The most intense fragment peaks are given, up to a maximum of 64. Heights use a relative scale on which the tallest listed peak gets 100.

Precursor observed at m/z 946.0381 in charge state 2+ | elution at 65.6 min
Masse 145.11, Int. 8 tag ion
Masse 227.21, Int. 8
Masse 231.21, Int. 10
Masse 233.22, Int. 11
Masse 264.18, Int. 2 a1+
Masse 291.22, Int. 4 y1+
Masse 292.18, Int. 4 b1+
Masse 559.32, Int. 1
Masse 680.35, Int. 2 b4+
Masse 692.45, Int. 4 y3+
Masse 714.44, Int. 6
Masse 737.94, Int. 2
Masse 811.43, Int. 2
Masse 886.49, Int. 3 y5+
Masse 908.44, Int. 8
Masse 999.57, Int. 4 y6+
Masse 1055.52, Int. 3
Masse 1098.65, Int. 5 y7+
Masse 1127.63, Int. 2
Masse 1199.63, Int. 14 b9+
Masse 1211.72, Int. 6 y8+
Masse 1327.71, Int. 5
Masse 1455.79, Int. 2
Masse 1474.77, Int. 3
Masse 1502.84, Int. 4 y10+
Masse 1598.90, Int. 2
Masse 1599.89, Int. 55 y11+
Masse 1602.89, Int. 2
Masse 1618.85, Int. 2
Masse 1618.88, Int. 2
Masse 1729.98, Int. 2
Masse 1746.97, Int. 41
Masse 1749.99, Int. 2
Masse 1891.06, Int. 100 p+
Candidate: (+144.10)-FPYQIVIGDK(+144.10)EK(+144.10), carrying a sodium ion in place of a proton (+21.982 Da) at an undetermined site (prob. 90%)
From protein: Threonine--tRNA ligase (thrS, Q5F9U4); Location: 589-600; Taxon: Neisseria gonorrhoeae; Neutral mass: 1890.062 Da

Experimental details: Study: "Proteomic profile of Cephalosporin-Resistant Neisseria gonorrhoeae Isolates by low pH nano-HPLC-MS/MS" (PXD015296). The origin of the sample is Neisseria gonorrhoeae. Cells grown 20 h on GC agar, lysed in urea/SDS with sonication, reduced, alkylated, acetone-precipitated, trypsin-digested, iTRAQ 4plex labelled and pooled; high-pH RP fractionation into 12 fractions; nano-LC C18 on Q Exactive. Recorded for this sample: material: cells; medium: GC agar; time: 20 h growth; extract: whole-cell lysate, tryptic peptides; itraq channels: reference strain ATCC 49226 (114) and three cephalosporin-resistant clinical isolates (115, 116, 117). Protein cleavage by trypsin. Spectrometer: Q Exactive.